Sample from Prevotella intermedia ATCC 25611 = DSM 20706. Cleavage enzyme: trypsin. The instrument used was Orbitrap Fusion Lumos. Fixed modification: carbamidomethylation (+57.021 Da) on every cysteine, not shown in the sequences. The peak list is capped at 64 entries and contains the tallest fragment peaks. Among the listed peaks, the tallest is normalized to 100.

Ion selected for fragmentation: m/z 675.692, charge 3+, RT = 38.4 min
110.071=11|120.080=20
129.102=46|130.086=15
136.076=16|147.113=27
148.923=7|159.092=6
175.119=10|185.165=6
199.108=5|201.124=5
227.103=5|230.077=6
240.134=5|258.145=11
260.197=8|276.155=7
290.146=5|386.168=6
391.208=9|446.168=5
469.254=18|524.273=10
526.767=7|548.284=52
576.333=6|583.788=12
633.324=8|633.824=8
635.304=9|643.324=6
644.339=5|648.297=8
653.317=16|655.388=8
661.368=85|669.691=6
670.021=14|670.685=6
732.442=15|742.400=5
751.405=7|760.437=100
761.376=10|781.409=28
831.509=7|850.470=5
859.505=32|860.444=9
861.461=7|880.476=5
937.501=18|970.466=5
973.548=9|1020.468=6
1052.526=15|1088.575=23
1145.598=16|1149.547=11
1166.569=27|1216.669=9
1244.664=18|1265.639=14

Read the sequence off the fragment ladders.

From precursor m/z 675.692 and charge 3+, the neutral mass comes to 2024.054 Da.

y series read C-terminus first; origin at water plus a proton (19.018):
y1 147.113: +128.095 = K
y2 276.155: +129.042 = E
y4 524.273: +248.118 = a gap, perhaps F + T
y5 653.317: +129.044 = E
y6 781.409: +128.092 = K
y7 880.476: +99.067 = V
y8 937.501: +57.025 = G
y9 1052.526: +115.025 = D
y10 1166.569: +114.043 = N
y11 1265.639: +99.070 = V
End of the y ladder to MH+: 759.42 = an unassigned stretch

b series, N-terminal residue first, counted from a proton (1.007):
b? 548.284: +547.277 = an unassigned stretch
b? 661.368: +113.084 = L/I
b? 760.437: +99.069 = V
b? 859.505: +99.068 = V
b? 973.548: +114.043 = N
b? 1088.575: +115.027 = D
b? 1145.598: +57.023 = G
b? 1244.664: +99.066 = V

Sequence with mass gaps: [547.277 Da]LVVNDGVKE[248.118 Da]EK. Each L may be isoleucine.

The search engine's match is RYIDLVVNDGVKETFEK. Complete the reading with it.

547.277: RYID, 547.275 by calculation
248.118: TF, 248.116 by calculation
Total: 2024.058 Da calculated, 2024.054 Da from the precursor.

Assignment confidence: 99%
Fragment annotation: y1+ 147.113, y2+ 276.155, y4+ 524.273, y5+ 653.317, y6+ 781.409, y6++ 391.208, y7+ 880.476, y8+ 937.501, y8++ 469.254, y9+ 1052.526, y9++ 526.767, y10+ 1166.569, y10++ 583.788, y11+ 1265.639, y11++ 633.324, b4+ 548.284, b5+ 661.368, b6+ 760.437, b7+ 859.505, b8+ 973.548, b9+ 1088.575, b10+ 1145.598, b11+ 1244.664, b13++ 751.405, y1-H2O+ 129.102, y1-NH3+ 130.086, y2-H2O+ 258.145, y5-H2O+ 635.304, y10-NH3+ 1149.547, b5-NH3+ 644.339, b13-H2O++ 742.400, a6+ 732.442, a7+ 831.509, a11+ 1216.669, parent-H2O+++ 669.691, parent-NH3+++ 670.021, int ND 230.077, int VNDG 386.168, immonium F 120.080, immonium Y 136.076, y11++ M+1 633.824